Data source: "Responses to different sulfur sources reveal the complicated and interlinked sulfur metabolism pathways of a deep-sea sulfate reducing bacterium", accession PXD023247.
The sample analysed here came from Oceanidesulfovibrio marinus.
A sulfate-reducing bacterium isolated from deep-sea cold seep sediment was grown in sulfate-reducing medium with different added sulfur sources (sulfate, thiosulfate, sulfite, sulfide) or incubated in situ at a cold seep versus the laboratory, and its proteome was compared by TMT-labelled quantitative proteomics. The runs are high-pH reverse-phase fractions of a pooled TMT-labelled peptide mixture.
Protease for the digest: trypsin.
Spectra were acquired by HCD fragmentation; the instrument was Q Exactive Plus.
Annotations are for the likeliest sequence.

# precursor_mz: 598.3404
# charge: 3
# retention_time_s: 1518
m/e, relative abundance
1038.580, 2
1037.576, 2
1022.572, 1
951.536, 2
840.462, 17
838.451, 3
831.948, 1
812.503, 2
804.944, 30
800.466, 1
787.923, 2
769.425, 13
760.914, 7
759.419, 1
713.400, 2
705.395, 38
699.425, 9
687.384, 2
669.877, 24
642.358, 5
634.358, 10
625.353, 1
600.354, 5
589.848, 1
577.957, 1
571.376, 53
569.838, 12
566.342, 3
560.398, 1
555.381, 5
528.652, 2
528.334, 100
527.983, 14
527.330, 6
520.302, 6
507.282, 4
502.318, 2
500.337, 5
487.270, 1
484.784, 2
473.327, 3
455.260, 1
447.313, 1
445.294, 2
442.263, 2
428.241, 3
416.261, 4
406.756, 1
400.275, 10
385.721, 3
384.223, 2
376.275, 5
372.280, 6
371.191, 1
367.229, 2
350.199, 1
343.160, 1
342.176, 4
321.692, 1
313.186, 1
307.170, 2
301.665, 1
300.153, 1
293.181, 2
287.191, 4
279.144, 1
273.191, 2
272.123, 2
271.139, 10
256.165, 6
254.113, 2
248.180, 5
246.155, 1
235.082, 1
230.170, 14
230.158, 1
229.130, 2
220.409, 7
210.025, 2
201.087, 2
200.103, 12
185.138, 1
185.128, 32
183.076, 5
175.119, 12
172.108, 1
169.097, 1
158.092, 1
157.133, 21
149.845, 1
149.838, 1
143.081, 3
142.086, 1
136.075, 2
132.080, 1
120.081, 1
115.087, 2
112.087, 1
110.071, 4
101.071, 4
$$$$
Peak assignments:
| m/z | ion |
|---|---|
| 175.119 | y1 +R |
| 246.155 | y2 +A |
| 416.261 | y4 +AV |
| 642.358 | y6 +PE |
| 428.241 | y8(2+) +GR |
| 484.784 | y9(2+) +L |
| 520.302 | y10(2+) +A |
| 569.838 | y11(2+) +V |
| 634.358 | y12(2+) +E |
| 669.877 | y13(2+) +A |
| 705.395 | y14(2+) +A |
| 769.425 | y15(2+) +Q |
| 804.944 | y16(2+) +A |
| 840.462 | y17(2+) +A |
| 185.128 | b2 +IA |
| 256.165 | b3 +A |
| 384.223 | b4 +Q |
| 455.260 | b5 +A |
| 158.092 | y1-NH3 |
| 229.130 | y2-NH3 |
| 838.451 | y8-NH3 |
| 951.536 | y9-NH3 |
| 1022.572 | y10-NH3 |
| 625.353 | y12-H2O(2+) |
| 760.914 | y15-NH3(2+) |
| 831.948 | y17-NH3(2+) |
| 157.133 | a2 |
| 115.087 | int(AA-CO) |
| 143.081 | int(AA) |
| 172.108 | int(AQ-CO) |
| 183.076 | int(AE-H2O) |
| 200.103 | int(AQ) |
| 201.087 | int(AE) |
| 254.113 | int(AAE-H2O) |
| 271.139 | int(AAQ) |
| 272.123 | int(AAE) |
| 300.153 | int(AEV) |
| 342.176 | int(AAQA) |
| 371.191 | int(AAEV) |
| 101.071 | immonium Q |
| 112.087 | immonium R-NH3 |
Candidate: IAAQAAEVALGRPEAVAR (confident, 99%)
Mods: none; Formula: C77H133N25O24; Monoisotopic mass: 1791.9955 Da; Precursor neutral mass: 1791.999 Da